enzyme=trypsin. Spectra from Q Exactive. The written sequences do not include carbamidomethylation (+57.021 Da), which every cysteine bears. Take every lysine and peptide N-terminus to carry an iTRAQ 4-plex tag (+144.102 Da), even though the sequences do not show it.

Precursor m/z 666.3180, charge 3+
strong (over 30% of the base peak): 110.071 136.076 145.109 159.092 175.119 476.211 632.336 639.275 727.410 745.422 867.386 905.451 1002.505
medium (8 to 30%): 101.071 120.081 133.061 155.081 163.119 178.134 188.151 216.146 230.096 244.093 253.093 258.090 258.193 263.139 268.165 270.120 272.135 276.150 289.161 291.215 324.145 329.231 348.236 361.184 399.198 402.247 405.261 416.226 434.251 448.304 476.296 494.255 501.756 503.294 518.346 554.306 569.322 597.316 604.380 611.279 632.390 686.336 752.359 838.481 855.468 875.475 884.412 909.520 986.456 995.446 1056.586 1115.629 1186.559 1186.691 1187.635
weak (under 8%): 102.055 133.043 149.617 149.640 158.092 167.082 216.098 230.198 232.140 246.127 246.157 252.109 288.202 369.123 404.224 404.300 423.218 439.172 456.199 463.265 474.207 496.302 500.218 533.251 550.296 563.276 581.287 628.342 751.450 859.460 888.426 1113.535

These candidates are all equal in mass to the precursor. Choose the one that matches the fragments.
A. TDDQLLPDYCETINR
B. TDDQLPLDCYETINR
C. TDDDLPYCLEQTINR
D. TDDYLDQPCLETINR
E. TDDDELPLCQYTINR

It is D, TDDYLDQPCLETINR.

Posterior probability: 99%
Ions assigned:
101.071	Imm-Q
102.055	Imm-E
133.043	Imm-C(cam)
136.076	Imm-Y
145.109	cleaved tag
158.092	y1-NH3
175.119	y1
246.157	b1
272.135	y2-NH3
289.161	y2
361.184	b2
402.247	y3
476.211	b3
500.218	internal PCLE
501.756	y8(2+)
503.294	y4
611.279	a4
632.336	y5
639.275	b4
727.410	y6-H2O
745.422	y6
752.359	b5
867.386	b6
888.426	y7-NH3
905.451	y7
995.446	b7
1002.505	y8
1113.535	y9-NH3